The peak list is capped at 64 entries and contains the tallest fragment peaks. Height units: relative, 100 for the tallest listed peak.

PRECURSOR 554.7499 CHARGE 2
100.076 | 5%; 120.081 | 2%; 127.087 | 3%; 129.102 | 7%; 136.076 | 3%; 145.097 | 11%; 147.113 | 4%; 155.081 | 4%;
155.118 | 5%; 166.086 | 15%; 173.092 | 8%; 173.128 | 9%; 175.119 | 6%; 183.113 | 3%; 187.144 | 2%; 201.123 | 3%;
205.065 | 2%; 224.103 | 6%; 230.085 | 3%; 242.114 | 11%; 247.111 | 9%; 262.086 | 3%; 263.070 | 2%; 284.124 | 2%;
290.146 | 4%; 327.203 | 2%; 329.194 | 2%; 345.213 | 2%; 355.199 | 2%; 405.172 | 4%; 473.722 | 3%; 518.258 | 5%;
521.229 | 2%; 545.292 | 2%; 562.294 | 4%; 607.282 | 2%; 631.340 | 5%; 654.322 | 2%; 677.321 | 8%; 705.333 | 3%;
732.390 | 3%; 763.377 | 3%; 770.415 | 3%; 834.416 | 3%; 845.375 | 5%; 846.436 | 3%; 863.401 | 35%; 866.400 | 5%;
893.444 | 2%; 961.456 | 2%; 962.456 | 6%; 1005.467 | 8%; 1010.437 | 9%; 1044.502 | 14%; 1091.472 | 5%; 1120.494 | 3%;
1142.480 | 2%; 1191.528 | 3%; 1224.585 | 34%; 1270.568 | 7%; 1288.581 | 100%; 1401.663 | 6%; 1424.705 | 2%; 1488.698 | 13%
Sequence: M(+15.99)DNTLIDDR
Reliability: very likely
Molecular formula: C43H73N13O19S
Calculated mass: 1107.4866 Da
Mass error: -1.3 ppm
Explained intensity: 7%
Observed mass: 1107.485 Da
Residues whose order the peaks leave open: none
Peak identities:
y(1)	175.119
y(2)	290.146
y(3)	405.172
y(4)	518.258
y(5)	631.340
y(6)	732.390
y(7)	846.436
y(8)	961.456
b(2)	263.070

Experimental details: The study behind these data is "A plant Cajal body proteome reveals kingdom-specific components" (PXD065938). Sample source (organism): Nicotiana benthamiana. Recorded for this sample: material: leaf nuclear fractions and isolated Cajal bodies; extract: fluorescence-activated sorted nuclei and particles, crosslink reversed; method: label-free, Orbitrap Exploris 480, top20 HCD; pooled peak list. Proteins were subjected to digestion with trypsin. The software merged each recognised isotope cluster into one peak at charge 1.